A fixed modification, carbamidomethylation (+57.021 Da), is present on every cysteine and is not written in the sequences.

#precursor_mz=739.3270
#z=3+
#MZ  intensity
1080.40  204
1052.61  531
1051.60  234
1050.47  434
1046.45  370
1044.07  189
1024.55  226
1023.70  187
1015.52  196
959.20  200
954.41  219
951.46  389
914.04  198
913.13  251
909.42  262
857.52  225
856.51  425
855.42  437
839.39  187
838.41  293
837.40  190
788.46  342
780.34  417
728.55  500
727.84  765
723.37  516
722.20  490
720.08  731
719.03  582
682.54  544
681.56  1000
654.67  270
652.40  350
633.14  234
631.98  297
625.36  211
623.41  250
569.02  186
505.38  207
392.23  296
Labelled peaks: none
ID: unassigned
Precursor neutral mass: 2214.959 Da

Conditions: The sample originates from Homo sapiens. The study searches for cellular proteins that bind the interferon-induced antiviral protein MX2 in human 293T cells. Tagged MX2, MX1, the MX2 R11-13A mutant, GFP or GFP fused to the MX2 amino-terminal domain, or empty vector were over-expressed in cells labelled by 3-plex SILAC, affinity purified, pooled and compared by binding protein ratios. Conditions of this sample: strain: 293T; material: cell lysate; extract: streptavidin affinity purification. Proteins were cut into peptides with trypsin. The spectra were recorded on LTQ Orbitrap Velos. Expect fragment mass errors of up to 0.5 m/z.